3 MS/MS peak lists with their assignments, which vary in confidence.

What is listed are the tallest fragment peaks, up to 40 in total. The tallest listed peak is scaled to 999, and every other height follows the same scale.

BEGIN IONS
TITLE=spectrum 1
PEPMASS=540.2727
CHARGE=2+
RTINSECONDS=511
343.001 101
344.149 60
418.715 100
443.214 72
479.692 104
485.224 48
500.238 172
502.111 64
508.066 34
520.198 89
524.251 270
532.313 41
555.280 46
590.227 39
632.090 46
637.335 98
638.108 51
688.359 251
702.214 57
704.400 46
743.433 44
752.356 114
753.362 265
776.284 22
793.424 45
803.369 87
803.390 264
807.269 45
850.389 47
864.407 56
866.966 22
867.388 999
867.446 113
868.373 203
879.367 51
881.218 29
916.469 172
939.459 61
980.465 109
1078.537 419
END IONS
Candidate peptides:
- VLDDLTM[Oxidation]TR [99%]
Calculated mass: 1078.5329 Da | Backbone bonds with an ion: 5 of 8 | Protein match: Keratin, type I cytoskeletal 24 (KRT24, Q2M2I5) | Order not fixed by the main ion series: T6-R9
Peak identities: 867.39 y7, 524.25 y4, 803.39 y7-CH4SO, 688.36 y6-CH4SO, 916.47 y8-CH4SO, 752.36 y6, 980.47 y8, 637.34 y5, 443.21 b4

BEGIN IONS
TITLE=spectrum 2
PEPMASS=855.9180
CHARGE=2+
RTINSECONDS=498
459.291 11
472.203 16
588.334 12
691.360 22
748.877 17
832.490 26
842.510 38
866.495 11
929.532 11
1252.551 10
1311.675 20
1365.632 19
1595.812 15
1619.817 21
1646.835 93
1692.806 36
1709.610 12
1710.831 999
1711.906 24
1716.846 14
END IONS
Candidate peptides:
- DVDAAYM[Oxidation]NKVELQAK [80%]
- DVDSAYMNKVELQAK [10%]
The fragments do not clearly separate these candidates.
Peak identities (top candidate): 1710.83 precursor, 691.36 y12^2+, 1365.63 b12, 748.88 y13^2+, 472.20 b5, 1595.81 y14, 588.33 y5, 459.29 y4, 929.53 y8, 1252.55 b11

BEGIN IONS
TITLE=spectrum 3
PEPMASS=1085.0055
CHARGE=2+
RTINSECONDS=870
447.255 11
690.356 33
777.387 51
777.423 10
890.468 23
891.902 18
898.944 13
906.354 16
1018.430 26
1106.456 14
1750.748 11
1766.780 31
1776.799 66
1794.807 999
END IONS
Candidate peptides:
- [Acetyl]-M[Oxidation]DAVDATM[Oxidation]EKLRAQC[Carbamidomethyl]LSR [55%]
- none of these [45%]
Peak identities: 1794.81 b15, 1776.80 b15-H2O, 1766.78 a15, 890.47 y7

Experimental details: The sample is from Homo sapiens. Proteins were proteolysed with trypsin. Acquisition details: instrument timsTOF Pro, fragmentation CID.